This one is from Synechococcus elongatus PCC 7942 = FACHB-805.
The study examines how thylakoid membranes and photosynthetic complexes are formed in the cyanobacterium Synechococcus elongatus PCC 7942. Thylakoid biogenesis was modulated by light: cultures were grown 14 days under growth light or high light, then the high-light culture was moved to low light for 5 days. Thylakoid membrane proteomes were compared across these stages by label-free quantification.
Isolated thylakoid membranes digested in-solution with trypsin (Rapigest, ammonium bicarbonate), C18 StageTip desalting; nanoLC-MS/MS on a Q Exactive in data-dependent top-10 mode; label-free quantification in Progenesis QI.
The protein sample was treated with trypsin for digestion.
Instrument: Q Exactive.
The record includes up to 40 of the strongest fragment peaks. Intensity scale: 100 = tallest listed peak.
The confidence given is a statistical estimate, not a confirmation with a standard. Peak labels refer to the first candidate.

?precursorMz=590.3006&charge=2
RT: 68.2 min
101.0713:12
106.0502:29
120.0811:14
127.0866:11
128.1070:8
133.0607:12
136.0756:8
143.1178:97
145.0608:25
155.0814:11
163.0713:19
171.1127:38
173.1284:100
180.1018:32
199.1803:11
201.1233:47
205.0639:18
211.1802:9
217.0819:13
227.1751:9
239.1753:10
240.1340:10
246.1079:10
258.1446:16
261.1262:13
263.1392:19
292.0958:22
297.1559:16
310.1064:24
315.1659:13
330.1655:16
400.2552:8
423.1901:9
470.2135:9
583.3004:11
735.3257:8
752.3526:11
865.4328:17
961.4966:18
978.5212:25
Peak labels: 106.0502 (y1), 163.0713 (y2), 310.1064 (y3), 423.1901 (y4), 752.3526 (y7), 865.4328 (y8), 171.1127 (b2), 258.1446 (b3), 315.1659 (b4), 145.0608 (y2-H2O), 246.1079 (y3-CH4SO), 292.0958 (y3-H2O), 240.1340 (b3-H2O), 297.1559 (b4-H2O), 143.1178 (a2), 173.1284 (internal-LS-CO), 199.1803 (internal-IL-CO), 201.1233 (internal-LS), 205.0639 (internal-M(ox)G), 217.0819 (internal-SE), 227.1751 (internal-IL), 261.1262 (internal-LM(ox)), 330.1655 (internal-ISE)
Suggested sequence: GLSGISEILM(ox)GS - very strong
Modified residues: oxidation on M10
Calculated monoisotopic mass: 1178.5853 Da
Precursor mass error: +1.1 ppm
Share of listed intensity explained: 72%
Measured neutral mass: 1178.587 Da
Specificity: one end was not made by the enzyme
Residues the ladder does not order: G1-L2, S6-I8